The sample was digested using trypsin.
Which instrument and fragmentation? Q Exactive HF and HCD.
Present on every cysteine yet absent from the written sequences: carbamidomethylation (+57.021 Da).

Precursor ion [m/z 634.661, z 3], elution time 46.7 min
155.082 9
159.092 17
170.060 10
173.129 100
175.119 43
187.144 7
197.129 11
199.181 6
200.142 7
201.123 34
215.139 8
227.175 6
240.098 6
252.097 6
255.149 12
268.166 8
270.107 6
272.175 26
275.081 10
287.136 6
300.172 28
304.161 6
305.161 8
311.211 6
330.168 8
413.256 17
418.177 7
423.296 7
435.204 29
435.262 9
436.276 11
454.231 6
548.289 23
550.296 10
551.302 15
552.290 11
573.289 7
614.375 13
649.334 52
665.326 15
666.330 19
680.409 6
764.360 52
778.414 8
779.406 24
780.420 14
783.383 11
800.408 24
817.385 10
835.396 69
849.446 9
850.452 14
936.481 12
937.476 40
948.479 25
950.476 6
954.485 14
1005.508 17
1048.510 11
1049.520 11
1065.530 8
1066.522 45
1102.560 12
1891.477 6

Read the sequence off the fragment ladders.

Precursor m/z 634.661 at 3+ works out to 1900.961 Da neutral mass.

y series, C-terminal residue first, counted from water plus a proton (19.018):
y1 175.119: +156.101 = R
y2 304.161: +129.042 = E
y3 435.204: +131.043 = M
y4 548.289: +113.085 = L/I
y5 649.334: +101.045 = T
y6 764.360: +115.026 = D
y7 835.396: +71.036 = A
y8 948.479: +113.083 = L/I
y9 1005.508: +57.029 = G
y10 1102.560: +97.052 = P
Subtracting the last y ion from MH+: 799.41 = an unresolved gap

b ladder, read from the N-terminal end, beginning with a proton (1.007):
b2 300.172: +299.165 = a gap (could be L/I + W, in either order)
b3 413.256: +113.084 = L/I
b ion 800.408: +387.152 = an unresolved gap
b ion 954.485: +154.077 = a gap (could be G + P, in either order)

The steps fix [299.165 Da]L[387.152 Da]PGLADTLMER, where a mass stands for residues that they leave open. L is written for L/I.

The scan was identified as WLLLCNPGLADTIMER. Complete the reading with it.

299.165 = WL (calculated 299.163)
387.152 = LC[+57.0215]N (calculated 387.158)
The peptide's calculated mass is 1900.954 Da.

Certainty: 0.99
Fragment matches: internal-PG at 155.082 | W immonium at 159.092 | y1 at 175.119 | internal-TI-28 at 187.144 | internal-TI-18 at 197.129 | internal-LL-28 at 199.181 | internal-TI at 215.139 | internal-LL at 227.175 | internal-PGL at 268.166 | a2 at 272.175 | internal-CN at 275.081 | y2-17 at 287.136 | b2 at 300.172 | y2 at 304.161 | internal-DTI at 330.168 | b3 at 413.256 | y3-17 at 418.177 | y3 at 435.204 | internal-PGLAD at 454.231 | y4 at 548.289 | y5 at 649.334 | y6 at 764.360 | b6-17 at 783.383 | b6 at 800.408 | y7-18 at 817.385 | y7 at 835.396 | y15-18^2 at 849.446 | b8-18 at 936.481 | b8-17 at 937.476 | y8 at 948.479 | b8 at 954.485 | y9 at 1005.508 | y10 at 1102.560